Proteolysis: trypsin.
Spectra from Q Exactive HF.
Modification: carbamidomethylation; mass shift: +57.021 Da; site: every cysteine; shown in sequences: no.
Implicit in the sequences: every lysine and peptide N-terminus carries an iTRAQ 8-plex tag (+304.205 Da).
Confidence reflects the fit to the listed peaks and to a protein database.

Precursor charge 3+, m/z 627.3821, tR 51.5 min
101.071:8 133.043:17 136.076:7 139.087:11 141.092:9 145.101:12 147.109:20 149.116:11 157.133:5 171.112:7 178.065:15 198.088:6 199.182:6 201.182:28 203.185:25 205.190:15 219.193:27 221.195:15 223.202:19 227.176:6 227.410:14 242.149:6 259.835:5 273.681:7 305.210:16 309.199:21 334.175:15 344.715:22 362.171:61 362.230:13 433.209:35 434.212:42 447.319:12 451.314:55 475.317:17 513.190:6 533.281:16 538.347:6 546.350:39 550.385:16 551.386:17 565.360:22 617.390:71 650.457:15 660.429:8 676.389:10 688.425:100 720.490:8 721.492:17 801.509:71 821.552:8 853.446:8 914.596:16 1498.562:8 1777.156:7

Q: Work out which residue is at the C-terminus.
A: It is lysine (K).

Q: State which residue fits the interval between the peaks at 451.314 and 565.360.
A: Observed difference: 114.046. Matching residue: asparagine (N). Residue mass: 114.043.

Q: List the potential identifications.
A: GLAAALLLCQNK
Certainty: 90%
Runners-up: none

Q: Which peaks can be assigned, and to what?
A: 451.314 = y1, 565.360 = y2, 853.446 = y4, 362.230 = b1, 475.317 = b2, 546.350 = b3, 617.390 = b4, 688.425 = b5, 801.509 = b6, 914.596 = b7, 676.389 = y3-NH3, 447.319 = a2, 660.429 = a5, 227.176 = internal LL, 101.071 = imm(Q), 133.043 = imm(C(cam)), 305.210 = cleaved tag